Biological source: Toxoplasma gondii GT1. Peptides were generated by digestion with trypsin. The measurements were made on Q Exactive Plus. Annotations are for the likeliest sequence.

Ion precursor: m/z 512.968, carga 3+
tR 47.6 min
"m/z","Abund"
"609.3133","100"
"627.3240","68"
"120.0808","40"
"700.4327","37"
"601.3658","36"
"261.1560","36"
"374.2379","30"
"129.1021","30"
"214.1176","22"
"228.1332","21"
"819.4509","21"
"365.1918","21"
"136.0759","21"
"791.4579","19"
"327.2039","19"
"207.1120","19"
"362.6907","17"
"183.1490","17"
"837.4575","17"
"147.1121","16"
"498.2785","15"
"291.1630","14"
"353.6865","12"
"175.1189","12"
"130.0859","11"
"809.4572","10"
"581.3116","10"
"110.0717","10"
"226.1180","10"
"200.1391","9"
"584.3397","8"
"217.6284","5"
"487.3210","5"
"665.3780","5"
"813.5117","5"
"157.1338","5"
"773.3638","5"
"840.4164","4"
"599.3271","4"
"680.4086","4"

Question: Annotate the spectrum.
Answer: 147.1121 y1, 261.1560 y2, 374.2379 y3, 487.3210 y4, 601.3658 y5, 700.4327 y6, 813.5117 y7, 627.3240 b5, 362.6907 b6^2, 837.4575 b7, 129.1021 y1-H2O, 130.0859 y1-NH3, 584.3397 y5-NH3, 365.1918 b3-H2O, 609.3133 b5-H2O, 353.6865 b6-H2O^2, 819.4509 b7-H2O, 599.3271 a5, 809.4572 a7, 200.1391 int. NI-CO, 214.1176 int. VN, 228.1332 int. NI, 327.2039 int. IVN, 498.2785 int. PRPF, 120.0808 imm. F

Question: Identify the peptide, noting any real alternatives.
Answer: EPRPFPIVNILNK
Probability correct: 99%

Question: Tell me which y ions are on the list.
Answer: y1, y2, y3, y4, y5, y6 and y7.